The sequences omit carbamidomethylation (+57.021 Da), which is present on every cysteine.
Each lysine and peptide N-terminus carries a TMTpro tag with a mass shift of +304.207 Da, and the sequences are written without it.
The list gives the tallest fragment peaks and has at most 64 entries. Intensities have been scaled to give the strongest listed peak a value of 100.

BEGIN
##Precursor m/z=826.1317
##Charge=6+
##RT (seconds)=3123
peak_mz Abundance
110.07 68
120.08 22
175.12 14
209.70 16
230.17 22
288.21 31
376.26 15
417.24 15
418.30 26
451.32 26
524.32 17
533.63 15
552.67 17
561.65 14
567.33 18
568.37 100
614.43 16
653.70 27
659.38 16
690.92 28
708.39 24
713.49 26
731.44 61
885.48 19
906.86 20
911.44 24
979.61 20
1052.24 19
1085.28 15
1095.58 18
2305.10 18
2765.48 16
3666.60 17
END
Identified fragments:
- 175.12: y1
- 288.21: y2
- 417.24: y3
- 659.38: y5
- 885.48: y7
- 690.92: y11++
- 376.26: b1
- 568.37: b5++
- 731.44: b8++
- 533.63: b9+++
- 567.33: b10+++
- 653.70: b12+++
- 110.07: immonium H
- 120.08: immonium F
Candidate peptides: {"AVLKDPNDHTVCYLLFANQSEKDILLRPELEELR": 0.90}
Formula: C203[13C]21H363N51[15N]6O65S
Mass error: +7.4 ppm
Intensity explained: 55%
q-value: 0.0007
Protein: NADH-cytochrome b5 reductase 3 (Cyb5r3, Q9DCN2)
Location: 193-226
Species: Mus musculus

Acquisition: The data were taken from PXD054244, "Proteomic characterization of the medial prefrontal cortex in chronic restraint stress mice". Species of origin: Mus musculus. The sample: material: medial prefrontal cortex. The protein sample was treated with trypsin for digestion. Data were collected on Orbitrap Fusion Lumos.